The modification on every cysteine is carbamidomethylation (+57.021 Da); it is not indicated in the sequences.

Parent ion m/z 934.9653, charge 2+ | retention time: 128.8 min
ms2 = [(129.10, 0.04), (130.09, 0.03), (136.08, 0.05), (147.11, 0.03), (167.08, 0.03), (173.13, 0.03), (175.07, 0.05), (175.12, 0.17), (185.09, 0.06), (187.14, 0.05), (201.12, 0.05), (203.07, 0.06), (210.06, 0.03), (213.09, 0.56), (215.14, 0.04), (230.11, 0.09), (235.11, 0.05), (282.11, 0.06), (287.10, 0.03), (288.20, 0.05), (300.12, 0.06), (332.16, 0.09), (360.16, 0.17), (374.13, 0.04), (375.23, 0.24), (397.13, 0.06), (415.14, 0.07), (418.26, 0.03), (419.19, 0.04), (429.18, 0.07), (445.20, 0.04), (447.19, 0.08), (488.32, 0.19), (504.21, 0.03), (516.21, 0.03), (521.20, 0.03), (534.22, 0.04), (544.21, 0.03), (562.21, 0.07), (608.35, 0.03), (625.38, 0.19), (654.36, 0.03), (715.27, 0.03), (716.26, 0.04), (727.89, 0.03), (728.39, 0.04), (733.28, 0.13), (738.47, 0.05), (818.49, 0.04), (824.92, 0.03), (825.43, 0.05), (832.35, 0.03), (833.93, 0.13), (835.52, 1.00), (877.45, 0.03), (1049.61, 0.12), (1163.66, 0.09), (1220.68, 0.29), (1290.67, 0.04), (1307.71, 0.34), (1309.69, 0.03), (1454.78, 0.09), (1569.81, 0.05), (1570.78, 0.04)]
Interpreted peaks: 167.08 -> int(SP-H2O) | 173.13 -> int(LS-CO) | 175.07 -> a2 | 175.12 -> y1 | 185.09 -> int(SP) | 201.12 -> int(LS) | 203.07 -> b2 | 213.09 -> int(PD) | 235.11 -> int(FS) | 282.11 -> b3-H2O | 287.10 -> int(GND) | 288.20 -> y2 | 300.12 -> b3 | 360.16 -> int(PDF) | 374.13 -> int(SGND) | 375.23 -> y3 | 397.13 -> b4-H2O | 415.14 -> b4 | 447.19 -> int(SPDF) | 488.32 -> y4 | 504.21 -> int(PDFSG) | 534.22 -> a5 | 544.21 -> b5-H2O | 562.21 -> b5 | 608.35 -> y5-NH3 | 625.38 -> y5 | 654.36 -> y12²⁺ | 727.89 -> y13²⁺ | 728.39 -> y13²⁺ M+1 | 738.47 -> y6 | 818.49 -> y7-NH3 | 824.92 -> y15-H2O²⁺ | 825.43 -> y15-NH3²⁺ | 833.93 -> y15²⁺ | 835.52 -> y7 | 877.45 -> y16²⁺ | 1049.61 -> y9 | 1163.66 -> y10 | 1220.68 -> y11 | 1290.67 -> y12-NH3 | 1307.71 -> y12 | 1454.78 -> y13 | 1569.81 -> y14
Candidate peptides:
* DSPDFSGNDVPLHLSIR	confident, 99%
Formula: C81H125N23O28
Precursor error: +5.1 ppm
Share of listed intensity explained: 83%
Backbone bonds with an ion: 15 of 16
Protein match: 32 kDa beta-galactoside-binding lectin lec-3 (lec-3, Q09581)
Taxon: Caenorhabditis elegans
Order taken from the database: D9-V10

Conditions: Organisms in this study: Caenorhabditis elegans and Homo sapiens. Digestion was done with trypsin. Fragment spectra were generated by HCD and measured on Q Exactive HF.